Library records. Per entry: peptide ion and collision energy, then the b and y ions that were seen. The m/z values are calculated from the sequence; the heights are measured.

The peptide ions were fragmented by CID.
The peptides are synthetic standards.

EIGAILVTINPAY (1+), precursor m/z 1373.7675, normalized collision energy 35
484.277 3 b5
597.361 10 b6
678.346 26 y6
696.429 38 b7
777.414 13 y7
797.477 59 b8
890.498 13 y8
910.561 44 b9
1024.604 100 b10
1074.619 15 y10
1121.656 6 b11
1131.641 3 y11
1192.694 22 b12

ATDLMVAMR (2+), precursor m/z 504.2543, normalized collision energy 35
173.092 10 b2
175.119 8 y1
288.119 19 b3
304.156 2 y5++
306.159 34 y2
360.698 2 y6++
377.197 65 y3
401.203 37 b4
418.212 4 y7++
468.736 6 y8++
476.265 100 y4
532.244 44 b5
607.305 87 y5
631.312 40 b6
702.349 28 b7
720.390 22 y6
833.390 14 b8
835.416 64 y7

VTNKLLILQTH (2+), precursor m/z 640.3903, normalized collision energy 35
201.123 1 b2
257.124 25 y2
278.676 1 b5++
306.179 1 y5++
315.166 6 b3
362.721 1 y6++
385.183 17 y3
391.760 3 b7++
443.261 25 b4
483.311 16 y8++
498.267 100 y4
512.332 4 b9++
540.332 47 y9++
556.345 48 b5
562.856 12 b10++
590.856 30 y10++
611.351 93 y5
669.429 49 b6
724.435 84 y6
782.513 91 b7
837.519 79 y7
895.598 47 b8
965.614 9 y8
1023.656 22 b9
1079.657 11 y9
1124.704 26 b10

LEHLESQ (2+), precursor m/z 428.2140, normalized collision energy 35
147.076 31 y1
234.108 50 y2
243.134 6 b2
307.151 2 y5++
311.663 2 b5++
355.179 12 b6++
363.151 17 y3
371.672 4 y6++
380.193 15 b3
476.235 9 y4
493.277 25 b4
613.294 9 y5
622.320 100 b5
709.352 77 b6
742.337 3 y6

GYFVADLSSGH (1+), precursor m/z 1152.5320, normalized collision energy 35
368.160 9 b3
387.162 38 y4
467.229 11 b4
500.246 79 y5
538.266 10 b5
615.273 76 y6
653.293 19 b6
686.310 86 y7
766.377 100 b7
785.379 52 y8
853.409 44 b8
932.447 62 y9
940.441 20 b9
997.463 48 b10
1095.510 6 y10

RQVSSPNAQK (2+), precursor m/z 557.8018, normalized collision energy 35
275.171 11 y2
328.180 2 b6++
346.208 18 y3
384.235 27 b3
385.201 7 b7++
420.720 34 b8++
460.251 11 y4
471.267 32 b4
479.751 46 y9++
484.749 7 b9++
557.304 5 y5
644.336 14 y6
655.352 7 b6
731.368 7 y7
769.395 46 b7
830.437 4 y8
840.432 100 b8
958.495 9 y9
968.491 84 b9

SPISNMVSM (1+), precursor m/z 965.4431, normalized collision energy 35
298.176 5 b3
385.208 3 b4
467.199 2 y4
499.251 8 b5
581.242 6 y5
630.292 51 b6
668.274 13 y6
729.360 100 b7
781.358 29 y7
816.392 39 b8
878.411 2 y8